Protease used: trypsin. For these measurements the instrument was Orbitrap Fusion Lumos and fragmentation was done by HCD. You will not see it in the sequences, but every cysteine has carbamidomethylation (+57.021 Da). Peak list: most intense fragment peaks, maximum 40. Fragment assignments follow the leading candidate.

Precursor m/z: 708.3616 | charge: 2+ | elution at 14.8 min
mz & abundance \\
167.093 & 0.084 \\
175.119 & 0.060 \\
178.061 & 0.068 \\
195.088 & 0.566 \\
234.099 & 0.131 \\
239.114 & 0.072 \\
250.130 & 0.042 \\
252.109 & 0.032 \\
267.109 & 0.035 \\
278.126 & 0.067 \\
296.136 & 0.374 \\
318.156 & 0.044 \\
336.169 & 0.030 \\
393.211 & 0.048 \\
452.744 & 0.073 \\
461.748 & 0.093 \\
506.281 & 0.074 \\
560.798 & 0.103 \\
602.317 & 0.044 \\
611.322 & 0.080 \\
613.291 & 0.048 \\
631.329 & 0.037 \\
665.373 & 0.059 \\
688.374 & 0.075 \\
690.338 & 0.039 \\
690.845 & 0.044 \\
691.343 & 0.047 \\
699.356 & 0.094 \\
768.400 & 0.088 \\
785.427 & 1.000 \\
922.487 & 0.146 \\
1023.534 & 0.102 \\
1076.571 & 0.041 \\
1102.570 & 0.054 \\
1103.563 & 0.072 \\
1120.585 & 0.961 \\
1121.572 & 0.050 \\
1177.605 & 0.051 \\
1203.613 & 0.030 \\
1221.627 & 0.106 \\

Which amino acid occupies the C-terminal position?
Arginine (R)

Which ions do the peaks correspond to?
785.427 -> y7, 1120.585 -> y10, 195.088 -> b2, 296.136 -> b3, 922.487 -> y8, 1221.627 -> y11, 560.798 -> y10^2, 1023.534 -> y9, 699.356 -> p-H2O^2, 461.748 -> y8^2, 768.400 -> y7-NH3, 167.093 -> a2, 611.322 -> y11^2, 688.374 -> y6, 452.744 -> y8-H2O^2, 239.114 -> int HT, 1103.563 -> y10-NH3, 278.126 -> b3-H2O, 175.119 -> y1, 1102.570 -> y10-H2O, 613.291 -> b6-H2O, 318.156 -> int HTP-H2O, 602.317 -> y11-H2O^2, 1203.613 -> y11-H2O, 336.169 -> int HTP

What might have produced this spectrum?
1) GHTPTHPGTLNQR	almost certain

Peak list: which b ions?
b2 and b3.

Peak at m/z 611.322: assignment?
For m/z 611.322, the assignment is y11^2: the last 11 residues (TPTHPGTLNQR), charge 2+.

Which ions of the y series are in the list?
y1, y6, y7, y8, y9, y10 and y11.

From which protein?
Basement membrane-specific heparan sulfate proteoglycan core protein (Hspg2, Q05793), residues 648 to 660.